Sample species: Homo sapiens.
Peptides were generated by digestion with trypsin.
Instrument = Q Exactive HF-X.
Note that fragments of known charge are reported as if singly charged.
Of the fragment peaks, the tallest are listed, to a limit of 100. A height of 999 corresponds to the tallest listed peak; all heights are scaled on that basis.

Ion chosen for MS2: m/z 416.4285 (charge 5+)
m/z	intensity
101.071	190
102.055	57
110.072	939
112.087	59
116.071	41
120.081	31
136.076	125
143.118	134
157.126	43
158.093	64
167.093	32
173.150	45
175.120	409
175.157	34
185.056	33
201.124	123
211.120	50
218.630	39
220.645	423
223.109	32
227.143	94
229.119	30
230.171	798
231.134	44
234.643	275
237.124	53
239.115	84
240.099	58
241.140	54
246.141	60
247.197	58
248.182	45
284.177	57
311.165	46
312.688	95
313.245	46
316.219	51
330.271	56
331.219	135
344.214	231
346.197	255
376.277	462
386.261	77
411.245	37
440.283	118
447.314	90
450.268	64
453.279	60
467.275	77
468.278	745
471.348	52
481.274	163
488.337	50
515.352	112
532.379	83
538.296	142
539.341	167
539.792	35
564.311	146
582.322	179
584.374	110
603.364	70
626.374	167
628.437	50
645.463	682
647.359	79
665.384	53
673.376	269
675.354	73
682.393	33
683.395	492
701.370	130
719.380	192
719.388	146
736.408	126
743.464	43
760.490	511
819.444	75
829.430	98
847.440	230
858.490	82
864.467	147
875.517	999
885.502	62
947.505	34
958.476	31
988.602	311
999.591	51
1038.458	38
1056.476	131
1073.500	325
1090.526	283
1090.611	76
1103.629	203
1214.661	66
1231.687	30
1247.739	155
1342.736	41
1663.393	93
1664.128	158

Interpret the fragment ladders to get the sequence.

The precursor ion (m/z 416.4285, charge 5+) has a neutral mass of 2077.106 Da.

Stepping through the y ions from the C-terminus, beginning from water plus a proton (19.018):
y1 175.120: +156.102 = R
y2 532.379: +357.259 = K(+229.16)
y3 645.463: +113.084 = L/I
y4 760.490: +115.027 = D
y5 875.517: +115.027 = D
y6 988.602: +113.085 = L/I
y7 1103.629: +115.027 = D
y8 1231.687: +128.058 = Q
Gap between the last y ion and the whole peptide (MH+): 846.43 = an unread stretch

b-ion ladder, read starting at the N-terminus, from a single proton (1.007):
b1 344.214: +343.207 = N with the terminal +229.16
b2 481.274: +137.060 = H
b3 582.322: +101.048 = T
b4 719.380: +137.058 = H
b5 847.440: +128.060 = Q
b7 1090.526: +243.086 = a gap, perhaps D + Q, or E + N, or G + W

For the matched peptide, [+229.1629]-NHTHQQDIDDLK[+229.1629]R, the calculated mass is 2077.107 Da. Telling L from I takes more than these masses.

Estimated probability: 0.99
Explained peaks: 101.071 is imm Q | 110.072 is imm H | 112.087 is imm R-NH3 | 158.093 is y1-NH3 | 175.120 is y1 | 201.124 is DI-CO internal | 211.120 is HT-CO internal | 229.119 is DI internal | 230.171 is intact tag | 239.115 is HT internal | 241.140 is b2^2 | 316.219 is a1 | 344.214 is b1 | 453.279 is a2 | 471.348 is LK[+229.1629] internal | 481.274 is b2 | 515.352 is y2-NH3 | 532.379 is y2 | 564.311 is b3-H2O | 582.322 is b3 | 628.437 is y3-NH3 | 645.463 is y3 | 701.370 is b4-H2O | 719.380 is b4 | 743.464 is y4-NH3 | 760.490 is y4 | 819.444 is a5 | 829.430 is b5-H2O | 847.440 is b5 | 858.490 is y5-NH3 | 875.517 is y5 | 958.476 is b6-NH3 | 988.602 is y6 | 1073.500 is b7-NH3 | 1090.526 is b7 | 1103.629 is y7 | 1214.661 is y8-NH3 | 1231.687 is y8